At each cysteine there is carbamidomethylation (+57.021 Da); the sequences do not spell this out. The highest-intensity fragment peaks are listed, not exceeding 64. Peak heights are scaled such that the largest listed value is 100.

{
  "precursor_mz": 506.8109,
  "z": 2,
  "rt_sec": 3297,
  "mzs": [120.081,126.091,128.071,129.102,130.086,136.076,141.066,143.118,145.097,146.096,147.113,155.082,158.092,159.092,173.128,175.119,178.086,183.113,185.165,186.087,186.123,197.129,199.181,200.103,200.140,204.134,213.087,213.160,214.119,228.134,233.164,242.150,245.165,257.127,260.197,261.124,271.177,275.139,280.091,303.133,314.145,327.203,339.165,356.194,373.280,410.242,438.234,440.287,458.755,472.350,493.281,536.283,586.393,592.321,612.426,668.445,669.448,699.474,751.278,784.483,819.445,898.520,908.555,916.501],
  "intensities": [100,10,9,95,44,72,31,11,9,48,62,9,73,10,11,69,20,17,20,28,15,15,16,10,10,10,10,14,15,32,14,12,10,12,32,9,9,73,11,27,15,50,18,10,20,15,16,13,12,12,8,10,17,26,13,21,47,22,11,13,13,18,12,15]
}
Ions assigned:
| m/z | ion |
|---|---|
| 147.113 | y1 |
| 260.197 | y2 |
| 373.280 | y3 |
| 472.350 | y4 |
| 586.393 | y5 |
| 699.474 | y6 |
| 186.087 | b2 |
| 314.145 | b3 |
| 129.102 | y1-H2O |
| 130.086 | y1-NH3 |
| 158.092 | a2 |
| 327.203 | LNV internal |
| 356.194 | QLN internal |
| 440.287 | LNVL internal |
Best candidate: NAQLNVLIK - confident, 99%
Bond coverage: 7 of 8; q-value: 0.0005; Protein: Signal peptidase I (TDE_2219, Q73KJ9); Precursor neutral mass: 1011.607 Da

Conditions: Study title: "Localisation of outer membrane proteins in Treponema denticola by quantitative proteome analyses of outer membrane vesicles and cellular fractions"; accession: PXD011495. The sample material stems from Treponema denticola ATCC 35405. The sample: strain: ATCC 35405. Peptides were generated by digestion with trypsin. Tandem mass spectra were obtained on Q Exactive.